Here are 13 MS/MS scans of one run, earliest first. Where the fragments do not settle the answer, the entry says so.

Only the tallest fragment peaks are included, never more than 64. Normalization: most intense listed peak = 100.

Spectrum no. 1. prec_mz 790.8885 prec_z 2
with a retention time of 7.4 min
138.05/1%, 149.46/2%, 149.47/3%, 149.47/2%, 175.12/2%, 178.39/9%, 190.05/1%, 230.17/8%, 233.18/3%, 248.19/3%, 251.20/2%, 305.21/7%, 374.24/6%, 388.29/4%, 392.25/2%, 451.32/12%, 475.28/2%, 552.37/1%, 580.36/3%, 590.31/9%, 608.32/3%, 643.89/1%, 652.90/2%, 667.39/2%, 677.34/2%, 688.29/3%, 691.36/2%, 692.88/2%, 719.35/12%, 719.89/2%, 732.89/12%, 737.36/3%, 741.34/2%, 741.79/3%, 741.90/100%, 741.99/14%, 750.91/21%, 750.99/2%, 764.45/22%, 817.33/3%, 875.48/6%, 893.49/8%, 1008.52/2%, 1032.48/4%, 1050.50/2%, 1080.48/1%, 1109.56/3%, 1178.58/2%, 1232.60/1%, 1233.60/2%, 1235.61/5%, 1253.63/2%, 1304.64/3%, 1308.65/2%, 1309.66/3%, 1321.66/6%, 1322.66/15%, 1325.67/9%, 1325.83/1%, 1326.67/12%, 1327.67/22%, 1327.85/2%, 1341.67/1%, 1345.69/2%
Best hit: (tmtpro)-S(ph)TDEPSEK(tmtpro)
Confidence: 85%
Next best: (tmtpro)-ST(ph)DEPSEK(tmtpro) - 15%
PTMs: a TMTpro tag on the N-terminus, phosphorylation on S1 and a TMTpro tag on K8
Formula: C51[13C]14H108N11[15N]4O27P
Mass error: -0.2 ppm
Observed mass: 1579.762 Da
Peak identities (first sequence):
- 741.90: precursor-H3PO4(2+)
- 764.45: y4
- 451.32: y1
- 719.35: b4-H3PO4
- 590.31: b3-H3PO4
- 893.49: y5
- 305.21: whole tag
- 875.48: y5-H2O
- 1032.48: b7-H3PO4
- 817.33: b4
- 1109.56: y7
- 580.36: y2
- 688.29: b3
- 667.39: y3
- 1008.52: y6
- 475.28: b2-H3PO4

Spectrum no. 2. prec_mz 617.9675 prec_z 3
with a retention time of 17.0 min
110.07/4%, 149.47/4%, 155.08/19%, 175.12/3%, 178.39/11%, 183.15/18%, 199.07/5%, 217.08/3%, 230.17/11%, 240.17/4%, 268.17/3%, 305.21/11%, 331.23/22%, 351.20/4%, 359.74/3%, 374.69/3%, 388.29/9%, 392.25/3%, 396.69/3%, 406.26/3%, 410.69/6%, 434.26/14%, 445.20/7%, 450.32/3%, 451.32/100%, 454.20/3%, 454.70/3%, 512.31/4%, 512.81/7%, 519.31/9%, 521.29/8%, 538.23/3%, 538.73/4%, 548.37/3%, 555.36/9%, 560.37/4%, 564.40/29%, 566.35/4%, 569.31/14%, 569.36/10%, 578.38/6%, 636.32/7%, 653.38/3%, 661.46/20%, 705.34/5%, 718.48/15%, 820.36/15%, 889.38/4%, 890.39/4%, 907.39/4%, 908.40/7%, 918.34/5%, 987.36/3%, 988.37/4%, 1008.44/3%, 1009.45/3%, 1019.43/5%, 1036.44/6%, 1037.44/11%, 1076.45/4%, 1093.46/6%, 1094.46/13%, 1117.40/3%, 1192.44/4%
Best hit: (tmtpro)-ESDS(ph)DSEGPIK(tmtpro)
Confidence: 98%
PTMs: a TMTpro tag on the N-terminus, phosphorylation on S4 and a TMTpro tag on K11
Formula: C62[13C]14H125N14[15N]4O32P
Mass error: +0.6 ppm
Observed mass: 1850.881 Da
Peak identities:
- 451.32: y1
- 564.40: y2
- 331.23: y3(2+)
- 661.46: y3
- 155.08: internal GP
- 718.48: y4
- 820.36: b5-H3PO4
- 434.26: b1
- 305.21: whole tag
- 521.29: b2
- 636.32: b3
- 1036.44: b7-H3PO4
- 1093.46: b8-H3PO4
- 705.34: b4-H3PO4
- 199.07: internal SE-H2O
- 918.34: b5
- 907.39: b6-H3PO4
- 268.17: internal GPI
- 406.26: a1
- 359.74: y4(2+)
- 987.36: b6-H2O
- 217.08: internal SE

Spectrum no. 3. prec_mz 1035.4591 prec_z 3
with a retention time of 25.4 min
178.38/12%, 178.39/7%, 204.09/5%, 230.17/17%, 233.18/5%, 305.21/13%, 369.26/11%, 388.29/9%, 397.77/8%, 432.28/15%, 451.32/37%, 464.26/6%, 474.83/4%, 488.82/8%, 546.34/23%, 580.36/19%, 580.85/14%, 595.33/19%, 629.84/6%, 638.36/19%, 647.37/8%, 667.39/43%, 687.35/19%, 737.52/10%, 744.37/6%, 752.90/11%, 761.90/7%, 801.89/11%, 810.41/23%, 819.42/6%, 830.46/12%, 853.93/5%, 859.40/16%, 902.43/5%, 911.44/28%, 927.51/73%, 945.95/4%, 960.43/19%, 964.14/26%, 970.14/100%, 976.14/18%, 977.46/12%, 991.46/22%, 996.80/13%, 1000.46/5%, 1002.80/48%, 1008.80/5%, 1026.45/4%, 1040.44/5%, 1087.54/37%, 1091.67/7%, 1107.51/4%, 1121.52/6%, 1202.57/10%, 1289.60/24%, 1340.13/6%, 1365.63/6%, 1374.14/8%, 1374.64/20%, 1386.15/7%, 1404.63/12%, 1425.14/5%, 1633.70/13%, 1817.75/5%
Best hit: (tmtpro)-K(tmtpro)GS(ph)LDS(ph)DNDDSDC(cam)PYSEK(tmtpro)
Confidence: 99%
PTMs: a TMTpro tag on the N-terminus, a TMTpro tag on K1, phosphorylation on S3, phosphorylation on S6, carbamidomethylation on C13 and a TMTpro tag on K18
Formula: C104[13C]21H199N25[15N]6O53P2S
Mass error: +0.1 ppm
Observed mass: 3103.355 Da
Peak identities:
- 927.51: y5
- 1002.80: precursor-H3PO4(3+)
- 667.39: y3
- 451.32: y1
- 1087.54: y6
- 1289.60: y8
- 546.34: b5-H3PO4(2+)
- 960.43: b12-H3PO4(2+)
- 580.36: y2
- 595.33: b5(2+)
- 687.35: b7-H3PO4(2+)
- 859.40: b10-H3PO4(2+)
- 432.28: b3-H3PO4(2+)
- 1633.70: y11
- 305.21: whole tag
- 830.46: y4
- 1404.63: y9
- 801.89: b9-H3PO4(2+)
- 369.26: b1(2+)
- 737.52: b1
- 1202.57: y7
- 488.82: b4-H3PO4(2+)
- 397.77: b2(2+)
- 1091.67: b5-H3PO4
- 464.26: y5(2+)
- 629.84: b6-H3PO4(2+)
- 744.37: b8-H3PO4(2+)
- 1817.75: y13-H3PO4
- 1040.44: b13-H3PO4(2+)

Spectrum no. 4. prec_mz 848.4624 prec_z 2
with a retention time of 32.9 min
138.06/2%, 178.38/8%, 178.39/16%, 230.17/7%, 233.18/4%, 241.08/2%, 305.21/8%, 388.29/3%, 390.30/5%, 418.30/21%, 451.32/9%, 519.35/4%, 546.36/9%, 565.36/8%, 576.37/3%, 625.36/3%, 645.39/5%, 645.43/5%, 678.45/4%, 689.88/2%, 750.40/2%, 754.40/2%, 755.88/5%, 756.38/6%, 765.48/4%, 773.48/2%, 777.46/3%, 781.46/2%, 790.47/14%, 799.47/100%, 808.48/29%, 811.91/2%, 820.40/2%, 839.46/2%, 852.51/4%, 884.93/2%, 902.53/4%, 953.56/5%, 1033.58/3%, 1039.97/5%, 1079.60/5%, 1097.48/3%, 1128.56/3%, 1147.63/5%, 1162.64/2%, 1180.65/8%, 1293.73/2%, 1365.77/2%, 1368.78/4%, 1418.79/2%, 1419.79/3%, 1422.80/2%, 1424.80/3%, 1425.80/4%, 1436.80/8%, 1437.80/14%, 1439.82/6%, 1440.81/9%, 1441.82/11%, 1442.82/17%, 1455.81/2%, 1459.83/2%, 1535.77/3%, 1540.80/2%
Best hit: (tmtpro)-LTGS(ph)TSSLNK(tmtpro)
Confidence: 98%
PTMs: a TMTpro tag on the N-terminus, phosphorylation on S4 and a TMTpro tag on K10
Formula: C57[13C]14H125N14[15N]4O26P
Mass error: +0.1 ppm
Observed mass: 1694.910 Da
Peak identities:
- 799.47: precursor-H3PO4(2+)
- 418.30: b1
- 451.32: y1
- 305.21: whole tag
- 1180.65: y9-H3PO4
- 565.36: y2
- 645.39: b4-H3PO4
- 390.30: a1
- 1079.60: y8-H3PO4
- 953.56: y6
- 1147.63: b9-H3PO4
- 852.51: y5
- 678.45: y3
- 519.35: b2
- 765.48: y4
- 1033.58: b8-H3PO4
- 576.37: b3
- 839.46: precursor-H2O(2+)

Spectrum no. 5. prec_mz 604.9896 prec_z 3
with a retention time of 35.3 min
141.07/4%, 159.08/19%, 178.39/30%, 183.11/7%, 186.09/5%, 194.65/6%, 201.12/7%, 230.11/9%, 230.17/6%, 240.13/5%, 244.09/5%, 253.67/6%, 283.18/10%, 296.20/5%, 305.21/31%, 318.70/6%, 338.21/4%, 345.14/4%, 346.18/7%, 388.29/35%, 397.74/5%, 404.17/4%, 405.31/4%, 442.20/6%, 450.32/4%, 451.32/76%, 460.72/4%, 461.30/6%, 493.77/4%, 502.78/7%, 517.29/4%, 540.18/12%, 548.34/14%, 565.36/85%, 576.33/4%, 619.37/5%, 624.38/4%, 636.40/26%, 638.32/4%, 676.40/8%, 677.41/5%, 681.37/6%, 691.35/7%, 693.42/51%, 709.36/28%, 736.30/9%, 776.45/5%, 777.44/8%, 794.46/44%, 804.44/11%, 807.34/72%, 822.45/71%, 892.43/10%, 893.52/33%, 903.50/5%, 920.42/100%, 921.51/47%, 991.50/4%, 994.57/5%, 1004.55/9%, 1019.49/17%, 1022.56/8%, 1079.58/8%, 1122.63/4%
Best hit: (ac)-S(ph)SSRPVALVTGANK(tmtpro)
Confidence: 60%
Next best: (ac)-SS(ph)SRPVALVTGANK(tmtpro) - 20%; (ac)-SSS(ph)RPVALVTGANK(tmtpro) - 20%
Observed mass: 1811.947 Da
Peak identities (first sequence):
- 920.42: b8
- 565.36: y2
- 451.32: y1
- 807.34: b7
- 822.45: b8-H3PO4
- 693.42: y4
- 921.51: b9-H3PO4
- 794.46: y5
- 305.21: whole tag
- 709.36: b7-H3PO4
- 636.40: y3
- 159.08: internal TG
- 1019.49: b9
- 548.34: y2-NH3
- 540.18: b4
- 892.43: a8
- 283.18: y2(2+)
- 230.11: internal TGA
- 736.30: b6
- 1079.58: b11-H3PO4
- 777.44: y5-NH3
- 1022.56: b10-H3PO4
- 676.40: y4-NH3
- 183.11: internal VT-H2O
- 201.12: internal VT
- 442.20: b4-H3PO4
- 318.70: y3(2+)
- 619.37: y3-NH3
- 397.74: y5(2+)
- 186.09: internal AN
- 141.07: internal TG-H2O
- 404.17: b7(2+)
- 460.72: b8(2+)
- 638.32: b6-H3PO4
- 991.50: a9

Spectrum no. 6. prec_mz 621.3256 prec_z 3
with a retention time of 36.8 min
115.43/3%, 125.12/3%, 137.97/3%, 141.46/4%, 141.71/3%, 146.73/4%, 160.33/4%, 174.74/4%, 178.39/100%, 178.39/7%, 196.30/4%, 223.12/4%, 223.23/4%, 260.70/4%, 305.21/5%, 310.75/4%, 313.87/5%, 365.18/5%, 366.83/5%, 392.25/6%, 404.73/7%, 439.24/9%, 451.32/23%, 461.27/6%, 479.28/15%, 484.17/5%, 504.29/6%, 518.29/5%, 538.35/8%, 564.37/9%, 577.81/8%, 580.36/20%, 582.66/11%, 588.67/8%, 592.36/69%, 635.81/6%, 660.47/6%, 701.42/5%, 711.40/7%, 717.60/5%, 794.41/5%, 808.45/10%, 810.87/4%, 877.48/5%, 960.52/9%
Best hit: (tmtpro)-SSLPPTS(ph)PMEK(tmtpro)
Confidence: 98%
PTMs: a TMTpro tag on the N-terminus, phosphorylation on S7 and a TMTpro tag on K11
Formula: C66[13C]14H135N14[15N]4O27PS
Mass error: -0.2 ppm
Observed mass: 1860.955 Da
Peak identities:
- 592.36: b3
- 451.32: y1
- 580.36: y2
- 479.28: b2
- 808.45: y4
- 439.24: y5-H3PO4(2+)
- 564.37: a3
- 588.67: precursor-H3PO4(3+)
- 404.73: y4(2+)
- 711.40: y3
- 635.81: y8(2+)
- 392.25: b1
- 461.27: b2-H2O
- 877.48: y5-H3PO4
- 305.21: whole tag

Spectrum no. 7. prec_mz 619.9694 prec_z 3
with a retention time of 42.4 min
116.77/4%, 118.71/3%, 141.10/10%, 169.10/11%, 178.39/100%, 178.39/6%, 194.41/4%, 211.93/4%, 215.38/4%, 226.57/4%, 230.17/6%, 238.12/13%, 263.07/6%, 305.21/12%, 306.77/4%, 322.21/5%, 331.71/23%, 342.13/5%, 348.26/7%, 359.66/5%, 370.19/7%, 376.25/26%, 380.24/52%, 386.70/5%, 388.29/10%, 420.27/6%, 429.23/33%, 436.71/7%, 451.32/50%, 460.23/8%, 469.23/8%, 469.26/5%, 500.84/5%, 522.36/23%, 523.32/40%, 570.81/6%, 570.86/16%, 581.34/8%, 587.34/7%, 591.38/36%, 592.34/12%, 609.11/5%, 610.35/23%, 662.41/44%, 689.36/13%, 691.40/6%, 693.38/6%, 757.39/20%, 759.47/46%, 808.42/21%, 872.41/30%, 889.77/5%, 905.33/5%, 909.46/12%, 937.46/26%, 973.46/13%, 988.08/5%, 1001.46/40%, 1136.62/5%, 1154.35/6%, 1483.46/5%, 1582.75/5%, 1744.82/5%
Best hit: (tmtpro)-AFSM(ox)DEPAS(ph)AK(tmtpro)
Confidence: 99%
PTMs: a TMTpro tag on the N-terminus, oxidation on M4, phosphorylation on S9 and a TMTpro tag on K11
Formula: C65[13C]14H127N14[15N]4O28PS
Mass error: -0.7 ppm
Observed mass: 1856.886 Da
Peak identities:
- 380.24: y5-H3PO4(2+)
- 451.32: y1
- 759.47: y5-H3PO4
- 662.41: y4-H3PO4
- 523.32: b2
- 1001.46: b6
- 591.38: y3-H3PO4
- 429.23: y5(2+)
- 872.41: b5
- 376.25: b1
- 937.46: b6-CH4SO
- 522.36: y2
- 610.35: b3
- 331.71: y4-H3PO4(2+)
- 808.42: b5-CH4SO
- 757.39: b4
- 973.46: a6
- 689.36: y3
- 592.34: b3-H2O
- 305.21: whole tag
- 169.10: internal PA
- 141.10: internal PA-CO
- 348.26: a1
- 693.38: b4-CH4SO
- 263.07: internal M(ox)D
- 342.13: internal DEP

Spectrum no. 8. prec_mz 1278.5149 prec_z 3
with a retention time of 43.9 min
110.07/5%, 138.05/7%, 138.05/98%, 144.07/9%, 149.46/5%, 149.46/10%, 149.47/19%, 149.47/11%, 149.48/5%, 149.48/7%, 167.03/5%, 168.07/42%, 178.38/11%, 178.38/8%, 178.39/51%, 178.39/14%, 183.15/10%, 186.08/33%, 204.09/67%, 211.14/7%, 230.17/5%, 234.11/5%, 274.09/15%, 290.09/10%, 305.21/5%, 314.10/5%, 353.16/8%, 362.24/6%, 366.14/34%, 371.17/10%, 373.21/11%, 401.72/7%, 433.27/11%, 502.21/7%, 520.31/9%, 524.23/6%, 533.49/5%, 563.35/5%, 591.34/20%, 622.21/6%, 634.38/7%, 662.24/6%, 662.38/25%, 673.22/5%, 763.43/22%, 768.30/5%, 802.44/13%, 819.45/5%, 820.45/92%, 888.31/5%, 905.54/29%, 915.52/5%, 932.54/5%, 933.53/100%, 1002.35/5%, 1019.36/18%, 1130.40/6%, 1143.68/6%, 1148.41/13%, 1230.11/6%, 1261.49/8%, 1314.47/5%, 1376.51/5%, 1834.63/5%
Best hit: (tmtpro)-GASAATGIPLES(ph)DEDSNDNDNDLENENC(cam)MHTN
Confidence: 95%
PTMs: a TMTpro tag on the N-terminus, phosphorylation on S12 and carbamidomethylation on C28
Formula: C141[13C]7H231N42[15N]2O69PS2
Mass error: -1.2 ppm
Observed mass: 3832.523 Da
Peak identities:
- 933.53: b8
- 820.45: b7
- 905.54: a8
- 662.38: b5
- 763.43: b6
- 591.34: b4
- 1019.36: y8
- 802.44: b7-H2O
- 1148.41: y9
- 433.27: b2
- 371.17: y3
- 183.15: internal IP-CO
- 520.31: b3
- 353.16: y3-H2O
- 1261.49: y10
- 211.14: internal IP
- 634.38: a5
- 502.21: y4
- 622.21: internal PLES(ph)D
- 362.24: b1
- 662.24: y5
- 1143.68: b10
- 1130.40: y9-H2O
- 1376.51: y11
- 305.21: whole tag
- 234.11: y2
- 563.35: a4
- 110.07: immonium H
- 915.52: b8-H2O
- 1002.35: y8-NH3

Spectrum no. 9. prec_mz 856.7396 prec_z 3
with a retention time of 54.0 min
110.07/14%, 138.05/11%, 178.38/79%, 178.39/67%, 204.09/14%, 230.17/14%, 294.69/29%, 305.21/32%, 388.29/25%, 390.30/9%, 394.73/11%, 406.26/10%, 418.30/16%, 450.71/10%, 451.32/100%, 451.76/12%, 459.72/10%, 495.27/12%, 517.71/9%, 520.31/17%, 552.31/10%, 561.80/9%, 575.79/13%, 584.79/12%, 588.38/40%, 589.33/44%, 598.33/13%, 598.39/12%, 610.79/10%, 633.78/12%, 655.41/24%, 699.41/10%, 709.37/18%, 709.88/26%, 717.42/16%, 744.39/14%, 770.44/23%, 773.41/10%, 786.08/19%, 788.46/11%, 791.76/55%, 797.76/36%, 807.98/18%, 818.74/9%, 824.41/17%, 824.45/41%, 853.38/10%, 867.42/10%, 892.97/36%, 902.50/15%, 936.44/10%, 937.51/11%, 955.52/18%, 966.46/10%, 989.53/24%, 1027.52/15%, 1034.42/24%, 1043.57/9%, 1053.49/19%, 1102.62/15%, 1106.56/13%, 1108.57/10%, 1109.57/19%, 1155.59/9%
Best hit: (tmtpro)-TNS(ph)PSIS(ph)PSMLSNAEHK(tmtpro)
Confidence: 90%
Next best: (tmtpro)-TNS(ph)PS(ph)ISPSMLSNAEHK(tmtpro) - 10%
PTMs: a TMTpro tag on the N-terminus, phosphorylation on S3, phosphorylation on S7 and a TMTpro tag on K17
Formula: C90[13C]14H174N24[15N]4O40P2S
Mass error: -0.8 ppm
Observed mass: 2567.197 Da
Peak identities (first sequence):
- 451.32: y1
- 589.33: b3-H3PO4
- 588.38: y2
- 305.21: whole tag
- 294.69: y2(2+)
- 709.88: y10(2+) M+1
- 989.53: y6
- 1053.49: b7-H3PO4
- 709.37: y10(2+)
- 520.31: b2
- 717.42: y3
- 902.50: y5
- 1102.62: y7
- 110.07: immonium H
- 495.27: y6(2+)
- 451.76: y5(2+)
- 788.46: y4
- 394.73: y4(2+)
- 773.41: b5-H3PO4
- 966.46: b6-H2O
- 699.41: y3-H2O
- 853.38: b5-H2O
- 406.26: b1

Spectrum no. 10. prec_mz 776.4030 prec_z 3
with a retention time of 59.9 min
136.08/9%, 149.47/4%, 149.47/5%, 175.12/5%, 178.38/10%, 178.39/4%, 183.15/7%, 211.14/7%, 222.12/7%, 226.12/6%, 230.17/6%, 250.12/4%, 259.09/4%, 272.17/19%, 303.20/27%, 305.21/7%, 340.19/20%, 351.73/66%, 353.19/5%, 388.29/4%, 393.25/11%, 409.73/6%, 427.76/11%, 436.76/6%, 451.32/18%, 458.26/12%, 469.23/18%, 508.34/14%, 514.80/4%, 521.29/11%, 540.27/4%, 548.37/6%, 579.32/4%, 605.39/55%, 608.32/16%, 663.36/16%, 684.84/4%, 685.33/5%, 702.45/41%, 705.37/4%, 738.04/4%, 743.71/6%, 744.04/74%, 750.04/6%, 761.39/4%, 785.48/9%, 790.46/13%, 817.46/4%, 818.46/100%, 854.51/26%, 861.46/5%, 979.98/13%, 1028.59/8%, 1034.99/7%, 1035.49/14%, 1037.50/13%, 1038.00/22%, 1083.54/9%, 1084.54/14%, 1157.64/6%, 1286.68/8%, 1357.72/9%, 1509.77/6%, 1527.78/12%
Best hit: (tmtpro)-TDSPLPLEEAST(ph)PPGK(tmtpro)
Confidence: 95%
Next best: (tmtpro)-TDSPLPLEEAS(ph)TPPGK(tmtpro) - 5%
PTMs: a TMTpro tag on the N-terminus, phosphorylation on T12 and a TMTpro tag on K16
Formula: C87[13C]14H166N19[15N]4O36P
Mass error: -3.6 ppm
Observed mass: 2326.187 Da
Peak identities (first sequence):
- 818.46: b5
- 351.73: y4(2+)
- 605.39: y3
- 702.45: y4
- 303.20: y3(2+)
- 340.19: internal PLE
- 451.32: y1
- 469.23: internal PLEE
- 608.32: b3
- 508.34: y2
- 790.46: a5
- 1527.78: b12-H3PO4
- 393.25: y5-H3PO4(2+)
- 521.29: b2
- 785.48: y5-H3PO4
- 1357.72: b10
- 1286.68: b9
- 1028.59: b7
- 183.15: internal PL-CO
- 211.14: internal PL
- 305.21: whole tag
- 1157.64: b8
- 436.76: y6-H3PO4(2+)
- 540.27: internal PLEEA
- 259.09: internal EE
- 705.37: b4

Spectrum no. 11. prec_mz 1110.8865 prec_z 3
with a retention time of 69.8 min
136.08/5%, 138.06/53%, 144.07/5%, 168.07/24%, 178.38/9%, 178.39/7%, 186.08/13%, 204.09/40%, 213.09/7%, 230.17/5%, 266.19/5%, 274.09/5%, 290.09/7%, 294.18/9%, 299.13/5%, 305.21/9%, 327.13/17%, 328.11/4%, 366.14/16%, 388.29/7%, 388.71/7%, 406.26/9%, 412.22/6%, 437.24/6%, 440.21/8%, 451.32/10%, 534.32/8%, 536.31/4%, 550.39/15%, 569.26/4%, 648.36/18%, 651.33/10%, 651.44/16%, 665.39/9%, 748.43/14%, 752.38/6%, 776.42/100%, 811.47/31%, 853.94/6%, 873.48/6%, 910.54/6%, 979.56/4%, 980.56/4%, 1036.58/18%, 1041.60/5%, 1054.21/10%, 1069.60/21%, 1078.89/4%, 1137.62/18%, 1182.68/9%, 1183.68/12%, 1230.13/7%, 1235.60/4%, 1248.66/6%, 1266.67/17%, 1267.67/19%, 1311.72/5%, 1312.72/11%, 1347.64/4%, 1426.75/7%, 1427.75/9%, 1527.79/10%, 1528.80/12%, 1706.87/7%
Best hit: (tmtpro)-TQNQPPVLEDTPDNIETGS(ph)VC(cam)TK(tmtpro)V
Confidence: 98%
PTMs: a TMTpro tag on the N-terminus, phosphorylation on S19, carbamidomethylation on C21 and a TMTpro tag on K23
Formula: C126[13C]14H231N32[15N]4O52PS
Mass error: +0.9 ppm
Observed mass: 3329.638 Da
Peak identities:
- 776.42: b4
- 811.47: y4
- 1069.60: b7
- 1267.67: y9-H3PO4 M+1
- 648.36: b3
- 1137.62: y8-H3PO4
- 1036.58: y7-H3PO4
- 327.13: internal PDN
- 1266.67: y9-H3PO4
- 651.44: y3
- 550.39: y2
- 748.43: a4
- 1528.80: b11 M+1
- 1183.68: b8 M+1
- 1527.79: b11
- 651.33: internal PPVLED
- 294.18: internal PPV
- 406.26: b1
- 305.21: whole tag
- 1427.75: b10 M+1
- 1182.68: b8
- 534.32: b2
- 440.21: internal PDNI
- 213.09: internal PD
- 1426.75: b10
- 873.48: b5
- 910.54: y5
- 1311.72: b9
- 1041.60: a7
- 536.31: internal PPVLE
- 569.26: internal PDNIE
- 980.56: y6-H3PO4 M+1
- 979.56: y6-H3PO4
- 1235.60: y8

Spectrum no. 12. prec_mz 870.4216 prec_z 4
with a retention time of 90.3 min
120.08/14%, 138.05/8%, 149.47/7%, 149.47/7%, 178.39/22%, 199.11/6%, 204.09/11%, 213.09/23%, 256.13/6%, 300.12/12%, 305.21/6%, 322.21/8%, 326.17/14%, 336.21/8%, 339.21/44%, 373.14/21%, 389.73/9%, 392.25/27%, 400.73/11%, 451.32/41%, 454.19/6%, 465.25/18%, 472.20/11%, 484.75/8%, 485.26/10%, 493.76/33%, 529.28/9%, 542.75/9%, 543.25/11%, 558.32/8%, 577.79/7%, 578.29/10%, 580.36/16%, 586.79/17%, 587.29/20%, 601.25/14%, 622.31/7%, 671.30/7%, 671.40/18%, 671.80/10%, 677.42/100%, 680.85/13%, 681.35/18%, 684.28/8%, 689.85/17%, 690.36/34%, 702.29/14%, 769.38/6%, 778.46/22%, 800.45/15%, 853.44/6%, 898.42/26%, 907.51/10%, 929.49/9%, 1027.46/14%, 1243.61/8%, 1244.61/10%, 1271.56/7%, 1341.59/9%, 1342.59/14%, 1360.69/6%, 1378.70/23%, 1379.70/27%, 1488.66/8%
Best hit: (tmtpro)-SPS(ph)LEEGADAFISSPDIPGTSEETPEK(tmtpro)
Confidence: 85%
Next best: (tmtpro)-S(ph)PSLEEGADAFISSPDIPGTSEETPEK(tmtpro) - 10%
PTMs: a TMTpro tag on the N-terminus, phosphorylation on S3 and a TMTpro tag on K27
Formula: C135[13C]14H235N30[15N]4O58P
Mass error: -0.0 ppm
Observed mass: 3477.657 Da
Peak identities (first sequence):
- 677.42: y3
- 339.21: y3(2+)
- 451.32: y1
- 1379.70: y10 M+1
- 392.25: b1
- 898.42: b5
- 1378.70: y10
- 213.09: internal PD
- 778.46: y4
- 373.14: internal EGAD
- 671.40: b4-H3PO4
- 681.35: y10-H2O(2+) M+1
- 689.85: y10(2+)
- 580.36: y2
- 800.45: b5-H3PO4
- 601.25: internal PGTSEE
- 326.17: internal PDI
- 1027.46: b6
- 120.08: immonium F
- 1342.59: b10 M+1
- 680.85: y10-H2O(2+)
- 300.12: internal SPD
- 472.20: internal PGTSE
- 1244.61: b10-H3PO4 M+1
- 907.51: y5
- 1341.59: b10
- 389.73: y4(2+)
- 929.49: b6-H3PO4
- 1243.61: b10-H3PO4
- 558.32: b3-H3PO4
- 1488.66: b11
- 256.13: internal PGT
- 769.38: b4
- 199.11: internal TP
- 1360.69: y10-H2O
- 305.21: whole tag

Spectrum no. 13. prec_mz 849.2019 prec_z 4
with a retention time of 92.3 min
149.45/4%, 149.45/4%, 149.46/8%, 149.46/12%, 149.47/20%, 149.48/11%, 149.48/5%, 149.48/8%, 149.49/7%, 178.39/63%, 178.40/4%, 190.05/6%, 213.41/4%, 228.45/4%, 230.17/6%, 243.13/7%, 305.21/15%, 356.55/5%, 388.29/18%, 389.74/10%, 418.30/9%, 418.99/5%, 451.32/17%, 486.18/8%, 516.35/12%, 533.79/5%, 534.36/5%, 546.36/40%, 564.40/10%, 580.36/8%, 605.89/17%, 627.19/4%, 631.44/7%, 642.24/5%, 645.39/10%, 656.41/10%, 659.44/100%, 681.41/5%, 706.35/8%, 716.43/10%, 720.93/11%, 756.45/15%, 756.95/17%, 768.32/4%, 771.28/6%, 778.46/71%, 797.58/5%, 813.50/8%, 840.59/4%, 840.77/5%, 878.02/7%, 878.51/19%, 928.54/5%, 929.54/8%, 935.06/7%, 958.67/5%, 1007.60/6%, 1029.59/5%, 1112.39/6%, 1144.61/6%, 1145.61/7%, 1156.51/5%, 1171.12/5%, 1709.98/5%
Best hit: (tmtpro)-LQIPGDTDSS(ph)EIELAETK(tmtpro)PTEK(tmtpro)
Confidence: 50%
Next best: (tmtpro)-LQIPGDTDS(ph)SEIELAETK(tmtpro)PTEK(tmtpro) - 45%
Observed mass: 3392.778 Da
Peak identities (first sequence):
- 659.44: b3
- 778.46: y4
- 546.36: b2
- 756.95: y8(2+) M+1
- 451.32: y1
- 605.89: y5(2+)
- 305.21: whole tag
- 756.45: y8(2+)
- 516.35: internal TK(tmtpro)-H2O
- 720.93: y7(2+)
- 656.41: y6(2+)
- 389.74: y4(2+)
- 418.30: b1
- 486.18: internal PGDTD
- 580.36: y2
- 631.44: a3
- 243.13: internal EI
- 1145.61: b8 M+1
- 1144.61: b8
- 928.54: b6
- 1029.59: b7
- 534.36: internal TK(tmtpro)
- 681.41: y3

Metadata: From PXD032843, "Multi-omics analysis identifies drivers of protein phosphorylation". The sample is from Mus musculus. Protease used: Lys-C. Ion dissociation was performed by HCD.